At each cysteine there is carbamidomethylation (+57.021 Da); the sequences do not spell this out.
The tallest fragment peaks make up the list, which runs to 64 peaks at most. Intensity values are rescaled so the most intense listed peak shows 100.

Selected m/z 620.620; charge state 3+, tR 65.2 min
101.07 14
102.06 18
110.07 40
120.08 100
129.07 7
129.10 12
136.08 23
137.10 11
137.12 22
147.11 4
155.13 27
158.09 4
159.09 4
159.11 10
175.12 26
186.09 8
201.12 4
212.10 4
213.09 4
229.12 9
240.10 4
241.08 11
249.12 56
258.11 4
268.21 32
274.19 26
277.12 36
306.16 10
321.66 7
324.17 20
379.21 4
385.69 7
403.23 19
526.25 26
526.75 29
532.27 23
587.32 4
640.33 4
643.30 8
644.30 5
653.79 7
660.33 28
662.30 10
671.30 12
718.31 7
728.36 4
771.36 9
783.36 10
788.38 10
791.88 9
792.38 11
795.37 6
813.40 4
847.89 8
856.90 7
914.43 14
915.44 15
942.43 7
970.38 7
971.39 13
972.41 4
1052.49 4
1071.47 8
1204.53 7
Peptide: FELQHGTEEQQEEVR via the M+1 peak
Match probability: 90%
Modifications: none
Matched intensity: 64%
From protein: Pre-mRNA-processing factor 6 (PRPF6, O94906)
Protein's organism: Homo sapiens
Observed mass: 1858.838 Da (M+1 peak)
Stretches of unproven order: F1-E2, L3-Q4, G6-T7
Peak identities:
- imm Q, 101.07
- imm E, 102.06
- imm H, 110.07
- imm F, 120.08
- y1-NH3, 158.09
- y1, 175.12
- internal EV-CO, 201.12
- internal EV, 229.12
- internal EQ-H2O, 240.10
- a2, 249.12
- internal EQ, 258.11
- y2, 274.19
- b2, 277.12
- y5-H2O²⁺, 321.66
- internal LQH, 379.21
- y6-H2O²⁺, 385.69
- y3, 403.23
- y4, 532.27
- y5-NH3, 643.30
- y5, 660.33
- y11-H2O²⁺, 662.30
- y11²⁺, 671.30
- y6-NH3, 771.36
- y13-NH3²⁺, 783.36
- y6, 788.38
- y13²⁺, 791.88
- y13²⁺ iso1, 792.38
- b7-H2O, 795.37
- b7, 813.40
- y14-NH3²⁺, 847.89
- a8, 914.43
- a8 iso1, 915.44
- b8, 942.43
- b9, 1071.47
- y10, 1204.53

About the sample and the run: The analysed material came from Homo sapiens. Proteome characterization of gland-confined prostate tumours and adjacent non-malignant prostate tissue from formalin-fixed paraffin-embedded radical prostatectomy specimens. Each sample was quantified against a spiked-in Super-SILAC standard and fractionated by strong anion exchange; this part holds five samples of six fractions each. Recorded for this sample: material: prostate tissue, formalin-fixed paraffin-embedded; method: Super-SILAC spike-in standard, SAX fractionation, Q Exactive; extract: whole cell protein extract, FASP digest. Cleavage enzyme: trypsin. Fragmentation mode: HCD.